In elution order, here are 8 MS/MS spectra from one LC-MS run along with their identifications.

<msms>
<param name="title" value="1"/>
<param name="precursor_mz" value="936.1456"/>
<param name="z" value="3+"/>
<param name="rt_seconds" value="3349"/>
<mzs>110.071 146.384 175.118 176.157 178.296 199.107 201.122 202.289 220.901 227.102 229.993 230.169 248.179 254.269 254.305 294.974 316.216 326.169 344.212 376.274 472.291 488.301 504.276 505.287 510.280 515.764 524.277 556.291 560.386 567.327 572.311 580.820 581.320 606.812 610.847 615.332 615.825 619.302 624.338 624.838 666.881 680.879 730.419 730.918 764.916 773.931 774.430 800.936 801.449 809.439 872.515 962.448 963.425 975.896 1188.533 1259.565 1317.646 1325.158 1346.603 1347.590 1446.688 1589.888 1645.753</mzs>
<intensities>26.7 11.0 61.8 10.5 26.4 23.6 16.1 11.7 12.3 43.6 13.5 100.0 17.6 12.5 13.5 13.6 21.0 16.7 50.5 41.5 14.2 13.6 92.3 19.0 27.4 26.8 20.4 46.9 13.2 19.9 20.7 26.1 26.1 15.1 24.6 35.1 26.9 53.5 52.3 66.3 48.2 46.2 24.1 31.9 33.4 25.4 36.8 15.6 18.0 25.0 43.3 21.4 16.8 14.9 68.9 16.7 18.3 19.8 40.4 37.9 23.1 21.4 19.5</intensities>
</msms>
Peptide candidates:
- [TMT6plex]-NPDRPTHLSLVSAPEVEDDSLER at M+1 (confidence 98%)
Fragment ions:
175.118 → y1
504.276 → y4
619.302 → y5
962.448 → y8
1188.533 → y10
1259.565 → y11
1346.603 → y12
344.212 → b1
556.291 → b3
809.439 → b5
524.277 → b7(2+)
580.820 → b8(2+)
624.338 → b9(2+)
680.879 → b10(2+)
730.419 → b11(2+)
773.931 → b12(2+)
515.764 → b7-17(2+)
572.311 → b8-17(2+)
615.332 → b9-18(2+)
615.825 → b9-17(2+)
764.916 → b12-18(2+)
800.936 → b13-17(2+)
316.216 → a1
199.107 → internal-PT
201.122 → internal-LS
227.102 → internal-PE
326.169 → internal-PEV
110.071 → immonium H
230.169 → whole tag
581.320 → b8(2+) 13C
624.838 → b9(2+) 13C
730.918 → b11(2+) 13C
774.430 → b12(2+) 13C

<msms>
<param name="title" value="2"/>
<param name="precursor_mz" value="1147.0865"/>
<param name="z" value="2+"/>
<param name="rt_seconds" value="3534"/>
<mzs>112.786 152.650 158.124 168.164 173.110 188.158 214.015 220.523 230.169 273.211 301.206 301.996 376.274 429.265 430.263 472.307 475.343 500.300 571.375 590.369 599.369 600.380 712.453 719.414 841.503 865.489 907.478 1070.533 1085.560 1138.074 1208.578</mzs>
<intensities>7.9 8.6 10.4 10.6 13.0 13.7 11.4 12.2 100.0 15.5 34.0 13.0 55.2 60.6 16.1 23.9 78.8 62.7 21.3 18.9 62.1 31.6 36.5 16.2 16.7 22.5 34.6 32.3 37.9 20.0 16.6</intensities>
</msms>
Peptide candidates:
- [TMT6plex]-AQAVLEEDHYGMEDVK[TMT6plex] at M+1 (confidence 99%)
Fragment ions:
376.274 → y1
475.343 → y2
590.369 → y3
719.414 → y4
907.478 → y6
1070.533 → y7
301.206 → b1
429.265 → b2
500.300 → b3
599.369 → b4
712.453 → b5
841.503 → b6
1085.560 → b8
273.211 → a1
472.307 → a3
571.375 → a4
1138.074 → prec-17(2+)
230.169 → whole tag

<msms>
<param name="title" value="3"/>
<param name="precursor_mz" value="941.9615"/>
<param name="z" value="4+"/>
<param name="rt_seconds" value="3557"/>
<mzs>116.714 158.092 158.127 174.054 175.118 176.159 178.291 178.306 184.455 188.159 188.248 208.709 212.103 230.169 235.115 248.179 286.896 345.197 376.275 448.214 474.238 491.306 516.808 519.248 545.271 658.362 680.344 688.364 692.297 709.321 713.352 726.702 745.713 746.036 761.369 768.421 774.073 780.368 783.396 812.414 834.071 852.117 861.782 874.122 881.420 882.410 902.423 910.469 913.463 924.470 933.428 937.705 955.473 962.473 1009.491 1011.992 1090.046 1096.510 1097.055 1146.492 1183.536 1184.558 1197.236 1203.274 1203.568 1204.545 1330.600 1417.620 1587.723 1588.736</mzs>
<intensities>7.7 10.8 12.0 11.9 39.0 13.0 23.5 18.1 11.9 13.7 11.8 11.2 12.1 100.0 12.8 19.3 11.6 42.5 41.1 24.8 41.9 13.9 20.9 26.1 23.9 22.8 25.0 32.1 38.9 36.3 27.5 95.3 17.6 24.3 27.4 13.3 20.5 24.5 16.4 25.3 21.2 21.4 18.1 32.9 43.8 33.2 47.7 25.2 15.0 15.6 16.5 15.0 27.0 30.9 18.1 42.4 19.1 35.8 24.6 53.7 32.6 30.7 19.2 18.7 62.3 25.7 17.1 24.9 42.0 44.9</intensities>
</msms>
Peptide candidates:
- [TMT6plex]-DEALEDEDSK[TMT6plex]K[TMT6plex]DDGISFSSQTAW[Trp->Kynurenin]AGSER (confidence 90%)
Fragment ions:
175.118 → y1
448.214 → y4
519.248 → y5
709.321 → y6
780.368 → y7
881.420 → y8
1096.510 → y10
1183.536 → y11
1330.600 → y12
1417.620 → y13
1587.723 → y15
345.197 → b1
474.238 → b2
545.271 → b3
658.362 → b4
902.423 → b6
1146.492 → b8
688.364 → b12(3+)
726.702 → b13(3+)
745.713 → b14(3+)
783.396 → b15(3+)
812.414 → b16(3+)
158.092 → y1-17
692.297 → y6-17
937.705 → prec-17(4+)
230.169 → whole tag
1588.736 → y15 13C

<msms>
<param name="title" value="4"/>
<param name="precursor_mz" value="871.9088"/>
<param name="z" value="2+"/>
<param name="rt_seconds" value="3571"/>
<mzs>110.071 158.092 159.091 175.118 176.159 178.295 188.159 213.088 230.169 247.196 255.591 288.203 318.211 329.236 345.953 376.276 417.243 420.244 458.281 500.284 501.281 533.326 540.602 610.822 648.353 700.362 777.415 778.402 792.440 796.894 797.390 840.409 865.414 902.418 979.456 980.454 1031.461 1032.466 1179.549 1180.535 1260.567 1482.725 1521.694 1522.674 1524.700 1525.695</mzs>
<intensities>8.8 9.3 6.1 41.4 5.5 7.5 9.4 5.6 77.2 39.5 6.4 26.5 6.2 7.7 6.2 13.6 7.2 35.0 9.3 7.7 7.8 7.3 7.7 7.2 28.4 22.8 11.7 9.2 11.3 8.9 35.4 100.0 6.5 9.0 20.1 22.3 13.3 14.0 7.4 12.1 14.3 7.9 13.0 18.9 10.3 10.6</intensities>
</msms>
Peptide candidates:
- [TMT6plex]-W[Trp->Kynurenin]LDESDAEM[Oxidation]ELR (confidence 90%)
Fragment ions:
175.118 → y1
288.203 → y2
417.243 → y3
420.244 → b1
533.326 → b2
648.353 → b3
979.456 → b6
1179.549 → b8
158.092 → y1-17
500.284 → y4-64
700.362 → y6-64
902.418 → y8-64
1031.461 → y9-64
159.091 → immonium W
230.169 → whole tag
980.454 → b6 13C
1032.466 → y9-64 13C

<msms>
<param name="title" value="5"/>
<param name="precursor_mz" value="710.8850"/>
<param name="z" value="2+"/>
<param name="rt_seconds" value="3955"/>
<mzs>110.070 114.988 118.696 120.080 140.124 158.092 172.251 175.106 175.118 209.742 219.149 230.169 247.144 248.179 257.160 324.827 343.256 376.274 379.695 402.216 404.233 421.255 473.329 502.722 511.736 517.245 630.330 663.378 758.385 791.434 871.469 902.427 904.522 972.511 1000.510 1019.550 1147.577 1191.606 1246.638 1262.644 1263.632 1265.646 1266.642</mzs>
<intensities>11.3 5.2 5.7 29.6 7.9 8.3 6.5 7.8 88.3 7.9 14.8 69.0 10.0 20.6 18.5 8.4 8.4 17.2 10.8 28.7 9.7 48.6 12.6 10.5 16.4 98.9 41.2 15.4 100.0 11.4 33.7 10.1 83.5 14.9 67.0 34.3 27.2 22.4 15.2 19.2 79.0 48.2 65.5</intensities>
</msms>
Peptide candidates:
- [TMT6plex]-GDDIQLEFVR (confidence 99%)
Fragment ions:
175.118 → y1
421.255 → y3
663.378 → y5
791.434 → y6
904.522 → y7
1019.550 → y8
402.216 → b2
517.245 → b3
630.330 → b4
758.385 → b5
871.469 → b6
1000.510 → b7
1147.577 → b8
1246.638 → b9
158.092 → y1-17
257.160 → y2-17
972.511 → a7
219.149 → internal-FV-28
247.144 → internal-FV
120.080 → immonium F
230.169 → whole tag

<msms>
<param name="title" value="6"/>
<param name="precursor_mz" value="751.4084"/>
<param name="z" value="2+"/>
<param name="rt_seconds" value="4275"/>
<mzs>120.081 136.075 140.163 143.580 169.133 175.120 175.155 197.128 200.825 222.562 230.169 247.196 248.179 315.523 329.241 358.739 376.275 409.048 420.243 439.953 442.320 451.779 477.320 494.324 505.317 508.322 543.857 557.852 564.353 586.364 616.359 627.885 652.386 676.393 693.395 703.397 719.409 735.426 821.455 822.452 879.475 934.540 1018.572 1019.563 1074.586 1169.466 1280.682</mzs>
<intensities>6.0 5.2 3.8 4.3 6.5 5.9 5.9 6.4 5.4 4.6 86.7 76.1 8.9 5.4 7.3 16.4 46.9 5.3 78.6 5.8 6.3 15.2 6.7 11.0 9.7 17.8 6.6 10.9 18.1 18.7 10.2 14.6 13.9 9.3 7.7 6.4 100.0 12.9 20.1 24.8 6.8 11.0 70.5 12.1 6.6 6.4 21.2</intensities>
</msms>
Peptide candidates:
- [TMT6plex]-W[Trp->Kynurenin]PVSM[Oxidation]FEK[TMT6plex] (confidence 90%)
Fragment ions:
376.275 → y1
505.317 → y2
652.386 → y3
420.243 → b1
616.359 → b3
703.397 → b4
735.426 → y4-64
822.452 → y5-64
1018.572 → y7-64
719.409 → prec-64(2+)
120.081 → immonium F
230.169 → whole tag

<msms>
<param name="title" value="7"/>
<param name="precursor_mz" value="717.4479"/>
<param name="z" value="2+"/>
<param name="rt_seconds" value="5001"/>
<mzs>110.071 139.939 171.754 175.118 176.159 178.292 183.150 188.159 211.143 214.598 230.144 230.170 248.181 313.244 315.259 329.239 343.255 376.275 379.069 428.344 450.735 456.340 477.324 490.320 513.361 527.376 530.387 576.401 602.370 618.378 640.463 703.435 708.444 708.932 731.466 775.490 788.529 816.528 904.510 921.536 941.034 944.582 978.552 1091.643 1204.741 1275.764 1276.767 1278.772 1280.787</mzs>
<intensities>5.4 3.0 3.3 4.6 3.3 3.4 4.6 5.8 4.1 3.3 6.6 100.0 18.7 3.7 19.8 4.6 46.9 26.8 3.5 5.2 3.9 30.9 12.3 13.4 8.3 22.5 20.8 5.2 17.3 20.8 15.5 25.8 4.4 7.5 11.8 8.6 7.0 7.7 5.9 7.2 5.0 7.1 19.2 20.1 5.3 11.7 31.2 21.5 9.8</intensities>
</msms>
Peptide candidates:
- [TMT6plex]-LLGW[Trp->Kynurenin]IQNK[TMT6plex] (confidence 90%)
Fragment ions:
376.275 → y1
490.320 → y2
618.378 → y3
731.466 → y4
921.536 → y5
978.552 → y6
1091.643 → y7
343.255 → b1
456.340 → b2
513.361 → b3
703.435 → b4
944.582 → b6
904.510 → y5-17
315.259 → a1
428.344 → a2
708.444 → prec-18(2+)
708.932 → prec-17(2+)
230.170 → whole tag

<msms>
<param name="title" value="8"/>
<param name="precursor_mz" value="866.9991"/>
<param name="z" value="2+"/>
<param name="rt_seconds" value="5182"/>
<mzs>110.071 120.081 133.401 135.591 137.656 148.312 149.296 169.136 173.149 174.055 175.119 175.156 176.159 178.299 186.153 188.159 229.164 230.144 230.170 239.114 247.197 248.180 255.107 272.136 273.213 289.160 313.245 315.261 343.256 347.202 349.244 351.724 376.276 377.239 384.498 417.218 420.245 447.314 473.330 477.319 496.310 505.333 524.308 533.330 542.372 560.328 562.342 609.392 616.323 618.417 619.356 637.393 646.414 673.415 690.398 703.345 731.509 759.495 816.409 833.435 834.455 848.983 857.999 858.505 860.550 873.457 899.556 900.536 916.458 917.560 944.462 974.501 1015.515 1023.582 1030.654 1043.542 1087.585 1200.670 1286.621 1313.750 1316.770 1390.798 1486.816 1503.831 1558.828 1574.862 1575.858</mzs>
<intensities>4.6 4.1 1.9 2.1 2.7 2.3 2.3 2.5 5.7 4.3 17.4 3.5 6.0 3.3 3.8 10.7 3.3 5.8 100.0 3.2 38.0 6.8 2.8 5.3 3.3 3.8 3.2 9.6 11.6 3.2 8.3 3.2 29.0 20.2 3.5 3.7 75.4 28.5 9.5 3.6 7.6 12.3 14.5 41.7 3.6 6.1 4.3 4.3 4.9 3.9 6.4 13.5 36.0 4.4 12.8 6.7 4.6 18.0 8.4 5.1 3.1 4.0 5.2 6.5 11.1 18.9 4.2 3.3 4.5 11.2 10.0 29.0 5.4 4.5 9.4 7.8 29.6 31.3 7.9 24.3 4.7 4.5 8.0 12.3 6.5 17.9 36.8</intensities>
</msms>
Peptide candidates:
- [TMT6plex]-W[Trp->Kynurenin]LLLTGISAQQNR (confidence 90%)
Fragment ions:
175.119 → y1
289.160 → y2
417.218 → y3
616.323 → y5
703.345 → y6
873.457 → y8
974.501 → y9
1087.585 → y10
1200.670 → y11
1313.750 → y12
420.245 → b1
533.330 → b2
646.414 → b3
759.495 → b4
860.550 → b5
917.560 → b6
1030.654 → b7
1316.770 → b10
272.136 → y2-17
899.556 → b6-18
505.333 → a2
618.417 → a3
857.999 → prec-18(2+)
230.170 → whole tag
858.505 → prec-18(2+) 13C

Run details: The study covers Homo sapiens and Mus musculus. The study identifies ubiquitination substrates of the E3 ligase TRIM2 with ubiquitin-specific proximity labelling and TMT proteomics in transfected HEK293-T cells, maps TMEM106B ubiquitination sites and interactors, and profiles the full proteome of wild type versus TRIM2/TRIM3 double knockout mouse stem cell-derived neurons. Lysis, reduction/alkylation, SP3 trypsin digestion, TMT isobaric labelling, pooling, offline high pH reversed-phase fractionation; nanoLC C18 with DDA on Orbitrap Fusion Lumos, positive mode. Experimental condition: method: TMT isobaric labelling, high pH reversed-phase fractionation, nanoLC-MS/MS DDA; fraction: fraction 7. Cleavage enzyme: trypsin. Fragmentation mode: HCD.